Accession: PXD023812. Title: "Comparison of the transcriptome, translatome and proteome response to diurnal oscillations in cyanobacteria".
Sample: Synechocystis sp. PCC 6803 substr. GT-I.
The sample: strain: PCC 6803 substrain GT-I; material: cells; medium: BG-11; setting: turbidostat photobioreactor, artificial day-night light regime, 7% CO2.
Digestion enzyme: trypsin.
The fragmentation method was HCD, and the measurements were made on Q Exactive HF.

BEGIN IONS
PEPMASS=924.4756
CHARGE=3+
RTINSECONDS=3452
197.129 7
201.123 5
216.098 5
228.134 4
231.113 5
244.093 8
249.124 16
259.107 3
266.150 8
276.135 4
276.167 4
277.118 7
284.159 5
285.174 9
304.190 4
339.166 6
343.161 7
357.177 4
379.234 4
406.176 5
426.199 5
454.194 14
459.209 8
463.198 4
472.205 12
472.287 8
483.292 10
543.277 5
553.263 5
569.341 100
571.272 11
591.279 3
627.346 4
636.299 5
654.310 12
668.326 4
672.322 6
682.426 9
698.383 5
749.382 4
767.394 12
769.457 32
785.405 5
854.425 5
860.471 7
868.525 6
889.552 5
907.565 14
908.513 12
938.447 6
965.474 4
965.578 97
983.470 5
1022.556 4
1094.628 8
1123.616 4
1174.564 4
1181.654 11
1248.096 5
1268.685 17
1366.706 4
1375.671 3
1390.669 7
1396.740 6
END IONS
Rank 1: EVQDVTISEINFQSSEPVSLPPVTR (prob. 99%)
Chemical formula: C121H195N31O43 | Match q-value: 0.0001 | Organism: Synechocystis sp. | Observed mass: 2770.405 Da
Fragment annotation: 197.129 (PV internal), 201.123 (a2), 216.098 (QS internal), 228.134 (y4-NH3(2+)), 244.093 (QD internal), 266.150 (PVS-H2O internal), 276.135 (FQ internal), 276.167 (y2), 284.159 (PVS internal), 285.174 (y5(2+)), 339.166 (b3-H2O), 343.161 (VQD internal), 357.177 (b3), 454.194 (b4-H2O), 472.205 (b4), 472.287 (y4), 483.292 (y9(2+)), 543.277 (a5), 553.263 (b5-H2O), 569.341 (y5), 571.272 (b5), 654.310 (b6-H2O), 672.322 (b6), 682.426 (y6), 767.394 (b7-H2O), 769.457 (y7), 785.405 (b7), 854.425 (b8-H2O), 868.525 (y8), 965.578 (y9), 983.470 (b9-H2O), 1094.628 (y10), 1181.654 (y11), 1268.685 (y12), 1375.671 (b12), 1396.740 (y13)